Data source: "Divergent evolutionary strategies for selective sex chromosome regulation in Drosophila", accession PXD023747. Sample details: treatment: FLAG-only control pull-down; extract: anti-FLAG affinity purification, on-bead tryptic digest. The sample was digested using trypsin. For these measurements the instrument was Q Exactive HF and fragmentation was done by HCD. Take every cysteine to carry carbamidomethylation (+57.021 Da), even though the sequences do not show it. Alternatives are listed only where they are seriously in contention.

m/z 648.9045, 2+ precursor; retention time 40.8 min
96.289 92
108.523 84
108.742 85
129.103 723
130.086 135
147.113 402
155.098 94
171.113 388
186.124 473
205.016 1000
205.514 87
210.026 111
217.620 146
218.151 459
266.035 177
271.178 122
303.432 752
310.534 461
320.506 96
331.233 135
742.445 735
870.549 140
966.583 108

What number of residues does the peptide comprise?
A total of 13 residues.

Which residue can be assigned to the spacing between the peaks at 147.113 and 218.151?
The match is alanine (A): gap 71.038, residue mass 71.037.

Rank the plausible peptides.
LGAGKKPQSVLAK (secure)

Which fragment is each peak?
y1-H2O at 129.103; y1-NH3 at 130.086; y1 at 147.113; b2 at 171.113; y2 at 218.151; y3 at 331.233; y7 at 742.445; y8 at 870.549; b10 at 966.583

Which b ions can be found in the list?
b2 and b10.